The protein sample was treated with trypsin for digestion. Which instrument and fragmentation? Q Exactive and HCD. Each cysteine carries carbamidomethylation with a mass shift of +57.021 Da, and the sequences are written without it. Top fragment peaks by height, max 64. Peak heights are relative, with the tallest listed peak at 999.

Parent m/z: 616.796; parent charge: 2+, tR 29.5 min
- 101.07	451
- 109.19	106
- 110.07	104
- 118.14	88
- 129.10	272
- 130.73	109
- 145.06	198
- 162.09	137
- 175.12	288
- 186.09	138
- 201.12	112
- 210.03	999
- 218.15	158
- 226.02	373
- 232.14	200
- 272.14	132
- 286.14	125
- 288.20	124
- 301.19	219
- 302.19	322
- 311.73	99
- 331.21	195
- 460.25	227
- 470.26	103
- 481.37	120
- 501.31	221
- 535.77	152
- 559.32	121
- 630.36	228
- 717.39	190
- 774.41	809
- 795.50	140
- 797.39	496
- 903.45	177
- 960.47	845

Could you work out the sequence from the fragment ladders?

The precursor's neutral mass is 1231.577 Da, given m/z 616.796 and charge 2+.

y ions in order from the C-terminus, measured from water plus a proton (19.018):
y1 175.12: +156.10 = R
y2 232.14: +57.02 = G
y3 331.21: +99.07 = V
y4 460.25: +129.04 = E
y5 559.32: +99.07 = V
y6 630.36: +71.04 = A
y7 717.39: +87.03 = S
y8 774.41: +57.02 = G
y9 903.45: +129.04 = E
y10 960.47: +57.02 = G
Step from the last y ion to MH+: 272.11 = unidentified residues

Partial sequence: [272.11 Da]GEGSAVEVGR.

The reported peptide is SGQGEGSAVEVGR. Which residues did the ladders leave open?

SGQ accounts for the 272.11 gap (calc. 272.112).
Whole peptide: calculated 1231.579 Da, measured 1231.577.

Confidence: confident, 99%
Marked peaks: 960.47 is y10, 774.41 is y8, 101.07 is Imm-Q, 175.12 is y1, 630.36 is y6, 460.25 is y4, 232.14 is y2, 145.06 is b2, 331.21 is y3, 717.39 is y7, 903.45 is y9, 535.77 is y11-H2O(2+), 186.09 is internal GQ, 559.32 is y5